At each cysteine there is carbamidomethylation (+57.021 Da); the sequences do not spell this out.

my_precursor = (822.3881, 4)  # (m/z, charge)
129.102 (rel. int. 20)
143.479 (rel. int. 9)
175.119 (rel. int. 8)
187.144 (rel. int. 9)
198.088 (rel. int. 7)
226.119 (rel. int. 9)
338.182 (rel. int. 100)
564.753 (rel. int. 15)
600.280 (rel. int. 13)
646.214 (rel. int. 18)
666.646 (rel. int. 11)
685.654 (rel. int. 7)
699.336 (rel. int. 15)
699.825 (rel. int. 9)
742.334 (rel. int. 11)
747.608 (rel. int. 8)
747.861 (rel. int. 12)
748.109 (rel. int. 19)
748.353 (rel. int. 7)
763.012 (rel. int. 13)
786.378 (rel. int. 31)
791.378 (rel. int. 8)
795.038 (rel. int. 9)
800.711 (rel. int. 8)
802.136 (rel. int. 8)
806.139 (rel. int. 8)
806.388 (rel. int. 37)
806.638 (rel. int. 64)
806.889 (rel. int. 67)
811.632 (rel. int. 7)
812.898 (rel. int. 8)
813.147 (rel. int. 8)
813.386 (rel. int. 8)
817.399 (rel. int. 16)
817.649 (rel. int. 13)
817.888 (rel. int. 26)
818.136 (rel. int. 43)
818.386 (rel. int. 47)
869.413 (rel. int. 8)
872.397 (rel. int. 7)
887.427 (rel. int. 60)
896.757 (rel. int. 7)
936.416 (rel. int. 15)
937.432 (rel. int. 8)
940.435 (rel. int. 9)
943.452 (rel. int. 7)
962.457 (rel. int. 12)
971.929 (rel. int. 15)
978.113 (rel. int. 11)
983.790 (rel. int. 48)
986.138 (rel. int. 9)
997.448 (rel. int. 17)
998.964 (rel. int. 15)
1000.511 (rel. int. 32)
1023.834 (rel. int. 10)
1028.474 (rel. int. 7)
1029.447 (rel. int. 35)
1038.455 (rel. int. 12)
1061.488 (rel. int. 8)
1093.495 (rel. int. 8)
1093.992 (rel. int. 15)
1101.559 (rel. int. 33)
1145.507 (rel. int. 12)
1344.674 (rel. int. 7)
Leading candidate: (ac)-AADDRNETGRPATPTM(ox)EADKTLTSVFDYR
Chance of being right: 30%
Next best: other (prob. 70%)
Assignments:
175.119 y1
338.182 y2
564.753 b10++
600.280 y4
747.608 y26++++
747.861 b14++
763.012 b21+++
786.378 y6
800.711 b22+++
806.388 precursor-CH4SO++++
806.638 precursor-CH4SO++++ iso1
806.889 precursor-CH4SO++++ iso2
817.888 precursor-H2O++++
818.136 precursor-NH3++++
818.386 precursor-NH3++++ iso1
869.413 y7-H2O
887.427 y7
936.416 b17++
971.929 b18++
983.790 b27+++
1000.511 y8
1029.447 b19++
1093.495 b20++
1093.992 b20++ iso1
1101.559 y9
1344.674 y11

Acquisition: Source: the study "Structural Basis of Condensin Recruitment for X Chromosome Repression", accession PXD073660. Species of origin: Caenorhabditis elegans. The sample: treatment: BS3 cross-linking; dose: 0.5 mM BS3; extract: in-gel trypsin digest of cross-linked bands. Digestion protease: trypsin. The instrument used was Orbitrap Ascend.